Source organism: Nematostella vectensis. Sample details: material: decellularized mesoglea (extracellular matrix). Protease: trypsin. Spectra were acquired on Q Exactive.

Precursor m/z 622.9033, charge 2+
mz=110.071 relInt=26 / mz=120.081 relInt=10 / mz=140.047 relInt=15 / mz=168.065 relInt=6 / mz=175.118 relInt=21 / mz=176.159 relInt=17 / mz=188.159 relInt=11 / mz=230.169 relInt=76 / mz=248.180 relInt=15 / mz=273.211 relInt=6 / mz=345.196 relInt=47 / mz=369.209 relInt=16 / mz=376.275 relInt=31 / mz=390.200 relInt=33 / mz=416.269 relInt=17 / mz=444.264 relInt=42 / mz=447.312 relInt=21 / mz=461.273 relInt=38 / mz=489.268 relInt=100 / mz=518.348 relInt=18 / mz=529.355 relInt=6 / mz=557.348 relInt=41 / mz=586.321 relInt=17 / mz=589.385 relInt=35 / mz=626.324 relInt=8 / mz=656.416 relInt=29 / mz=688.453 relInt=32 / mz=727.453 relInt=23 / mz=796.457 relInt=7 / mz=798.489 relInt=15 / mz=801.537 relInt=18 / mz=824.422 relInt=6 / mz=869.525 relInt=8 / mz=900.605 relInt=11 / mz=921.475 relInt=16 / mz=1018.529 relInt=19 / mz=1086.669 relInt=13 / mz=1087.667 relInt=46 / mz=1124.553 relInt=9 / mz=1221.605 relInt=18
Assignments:
- 376.275: y1 +K(tmt)
- 447.312: y2 +A
- 518.348: y3 +A
- 589.385: y4 +A
- 688.453: y5 +V
- 801.537: y6 +L
- 900.605: y7 +V
- 345.196: b1 +(tmt)-D
- 444.264: b2 +V
- 557.348: b3 +L
- 656.416: b4 +V
- 727.453: b5 +A
- 798.489: b6 +A
- 869.525: b7 +A
- 416.269: a2
- 529.355: a3
- 230.169: cleaved tag
Interpretation: (tmt)-DVLVAAAK(tmt)
Confidence: medium
Not ruled out: (tmt)-DVIVAAAK(tmt) (very low)
Precursor neutral mass: 1243.792 Da